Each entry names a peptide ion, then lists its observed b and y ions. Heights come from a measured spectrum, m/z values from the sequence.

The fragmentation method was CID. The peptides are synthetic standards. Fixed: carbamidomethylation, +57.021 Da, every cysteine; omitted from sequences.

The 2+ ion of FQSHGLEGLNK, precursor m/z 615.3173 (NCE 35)
261.156,9% y2
276.134,22% b2
279.127,1% b5++
280.656,1% y5++
337.198,1% y6++
363.166,10% b3
374.240,3% y3
400.190,1% b7++
428.701,1% b8++
431.261,39% y4
434.238,13% y8++
477.754,40% y9++
485.243,4% b9++
500.225,14% b4
541.783,12% y10++
557.247,15% b5
560.304,15% y5
670.331,12% b6
673.388,9% y6
730.409,51% y7
799.373,81% b7
856.395,6% b8
867.468,32% y8
954.500,100% y9
969.479,30% b9
1082.559,12% y10
1083.522,27% b10

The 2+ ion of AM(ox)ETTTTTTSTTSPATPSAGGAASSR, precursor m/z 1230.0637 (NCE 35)
348.122,1% b3
349.183,1% y3
420.220,1% y4
449.170,1% b4
491.257,1% y5
548.279,1% y6
550.218,1% b5
605.300,8% y7
651.265,1% b6
659.323,1% y15++
676.337,3% y8
752.313,1% b7
753.363,1% y17++
763.369,2% y9
853.361,2% b8
854.411,1% y19++
860.422,97% y10
904.935,1% y20++
954.408,1% b9
955.458,1% y21++
961.470,22% y11
1032.507,3% y12
1041.440,2% b10
1056.506,1% y23++
1121.027,1% y24++
1129.560,100% y13
1142.488,2% b11
1194.545,4% y25++
1216.592,31% y14
1243.536,1% b12
1317.639,15% y15
1330.568,8% b13
1418.687,13% y16
1427.621,1% b14
1498.658,4% b15
1505.719,17% y17
1599.705,19% b16
1606.767,9% y18
1696.758,1% b17
1707.814,9% y19
1783.790,1% b18
1808.862,5% y20
1854.827,3% b19
1909.910,3% y21
1911.849,1% b20
1968.870,1% b21

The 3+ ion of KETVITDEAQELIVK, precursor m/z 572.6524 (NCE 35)
236.678,1% y4++
246.181,32% y2
258.145,8% b2
286.176,2% b5++
301.200,13% y5++
336.700,8% b6++
359.193,47% b3
359.265,47% y3
365.229,12% y6++
394.213,2% b7++
400.747,25% y7++
458.261,41% b4
458.735,41% b8++
465.269,6% y8++
472.349,25% y4
494.253,47% b9++
522.782,38% y9++
558.283,32% b10++
601.392,39% y5
622.804,36% b11++
629.848,13% y11++
672.393,42% b6
679.346,31% b12++
679.382,31% y12++
729.451,76% y6
735.888,67% b13++
785.422,100% b14++
787.420,15% b7
794.427,2% y14++
800.488,30% y7
916.462,21% b8
929.530,10% y8
987.499,10% b9
1044.557,4% y9
1115.558,1% b10
1145.605,1% y10
1244.600,1% b11
1357.685,1% b12
1357.757,1% y12

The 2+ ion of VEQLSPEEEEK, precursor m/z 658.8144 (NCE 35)
229.118,8% b2
276.155,2% y2
332.145,1% y5++
357.177,27% b3
380.672,8% y6++
405.198,3% y3
424.188,5% y7++
470.261,24% b4
480.730,1% y8++
534.241,5% y4
557.293,29% b5
609.280,5% y10++
654.346,1% b6
663.283,1% y5
760.336,95% y6
783.388,2% b7
847.368,100% y7
912.431,3% b8
960.452,34% y8
1041.474,3% b9
1088.511,19% y9
1170.516,4% b10
1217.553,1% y10

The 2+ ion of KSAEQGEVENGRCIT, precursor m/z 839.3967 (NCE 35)
287.171,2% b3
393.180,3% y3
415.206,1% b8++
416.214,12% b4
425.198,1% y7++
539.253,2% y9++
544.273,9% b5
549.281,9% y4
565.260,1% b11++
601.294,9% b6
606.303,34% y5
631.793,2% y11++
643.310,15% b12++
696.315,4% y12++
720.346,85% y6
723.326,28% b13++
730.337,30% b7
775.349,14% y14++
779.868,94% b14++
829.405,14% b8
849.388,56% y7
948.457,80% y8
958.448,36% b9
1072.491,18% b10
1077.499,21% y9
1129.512,4% b11
1134.521,100% y10
1262.579,43% y11
1285.613,8% b12
1391.622,19% y12
1445.644,3% b13
1462.659,23% y13
1549.691,36% y14

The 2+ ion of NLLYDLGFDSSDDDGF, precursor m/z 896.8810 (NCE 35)
338.135,2% y3
341.218,20% b3
453.162,6% y4
504.282,23% b4
568.189,7% y5
619.309,21% b5
655.221,15% y6
732.393,70% b6
742.253,37% y7
789.414,23% b7
857.280,96% y8
936.483,51% b8
1004.348,18% y9
1051.510,36% b9
1061.369,100% y10
1138.542,21% b10
1174.453,46% y11
1225.573,10% b11
1289.480,52% y12
1340.600,8% b12
1452.544,22% y13
1455.627,8% b13
1565.628,5% y14
1570.654,14% b14
1627.676,10% b15
1678.712,1% y15

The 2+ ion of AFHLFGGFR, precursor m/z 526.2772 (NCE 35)
175.119,1% y1
218.619,1% y4++
219.113,1% b2
235.132,1% b4++
292.153,1% y5++
322.187,1% y2
337.176,1% b6++
348.695,1% y6++
356.172,27% b3
379.209,2% y3
417.224,100% y7++
436.230,17% y4
439.221,1% b8++
469.256,19% b4
490.759,8% y8++
583.299,60% y5
616.324,10% b5
673.346,2% b6
696.383,43% y6
730.367,1% b7
833.442,8% y7
877.436,1% b8
980.510,1% y8

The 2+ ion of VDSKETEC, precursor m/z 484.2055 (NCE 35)
179.048,38% y1
215.103,42% b2
280.140,2% b5++
302.135,4% b3
308.091,9% y2
330.664,3% b6++
333.642,1% y5++
409.139,8% y3
430.230,4% b4
434.671,7% y7++
538.181,4% y4
559.272,5% b5
660.320,13% b6
666.276,10% y5
753.308,100% y6
789.362,56% b7
868.335,21% y7

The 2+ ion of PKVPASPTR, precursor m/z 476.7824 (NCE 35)
175.119,2% y1
226.155,27% b2
247.160,1% b5++
266.148,1% y5++
276.167,1% y2
314.674,1% y6++
325.223,53% b3
339.203,1% b7++
364.208,2% y7++
373.219,1% y3
422.276,1% b4
428.256,4% y8++
460.251,3% y4
493.313,1% b5
531.289,1% y5
580.345,1% b6
628.341,100% y6
677.398,1% b7
727.410,32% y7
778.446,2% b8
855.505,1% y8